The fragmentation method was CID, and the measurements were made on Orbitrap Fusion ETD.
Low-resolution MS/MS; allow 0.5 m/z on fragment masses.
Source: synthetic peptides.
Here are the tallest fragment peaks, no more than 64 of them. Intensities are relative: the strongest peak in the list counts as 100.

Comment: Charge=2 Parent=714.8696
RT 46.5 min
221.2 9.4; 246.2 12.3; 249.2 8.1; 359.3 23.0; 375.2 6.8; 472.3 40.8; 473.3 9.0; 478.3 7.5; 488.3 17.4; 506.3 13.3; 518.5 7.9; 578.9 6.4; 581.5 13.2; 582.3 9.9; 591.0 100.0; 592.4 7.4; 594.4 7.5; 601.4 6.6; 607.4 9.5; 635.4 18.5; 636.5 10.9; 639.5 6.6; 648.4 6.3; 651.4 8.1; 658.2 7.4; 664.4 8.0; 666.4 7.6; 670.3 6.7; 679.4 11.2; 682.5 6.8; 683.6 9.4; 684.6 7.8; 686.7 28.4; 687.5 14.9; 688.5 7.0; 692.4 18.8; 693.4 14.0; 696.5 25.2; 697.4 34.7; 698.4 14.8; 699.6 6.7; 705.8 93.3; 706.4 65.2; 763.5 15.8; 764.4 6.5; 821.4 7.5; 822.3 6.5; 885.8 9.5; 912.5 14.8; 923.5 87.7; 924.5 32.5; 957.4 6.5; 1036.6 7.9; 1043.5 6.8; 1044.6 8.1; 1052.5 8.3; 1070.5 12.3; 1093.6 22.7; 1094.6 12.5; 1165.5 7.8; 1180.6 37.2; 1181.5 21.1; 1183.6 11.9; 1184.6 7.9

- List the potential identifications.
  TFSGIC[Carbamidomethyl]QYLLAR (prob. 99%)

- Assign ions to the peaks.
  591.0 y10^2+ | 705.8 prec-18^2+ | 923.5 y7 | 472.3 y4 | 1180.6 y10 | 924.5 y7 iso1 | 359.3 y3 | 1093.6 y9 | 1181.5 y10 iso1 | 635.4 y5 | 488.3 b5-18 | 763.5 y6 | 506.3 b5 | 1094.6 y9 iso1 | 246.2 y2 | 1070.5 b9 | 1183.6 b10 | 221.2 a2 | 473.3 y4 iso1 | 1052.5 b9-18 | 249.2 b2 | 664.4 y11^2+ | 1184.6 b10 iso1 | 1036.6 y8 | 1165.5 b10-18 | 666.4 b6 | 478.3 a5 | 375.2 b4-18 | 957.4 b8 | 764.4 y6 iso1

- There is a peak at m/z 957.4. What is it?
  The peak at m/z 957.4 is the ion b8, which here means the first 8 residues (TFSGICQY), charge 1+.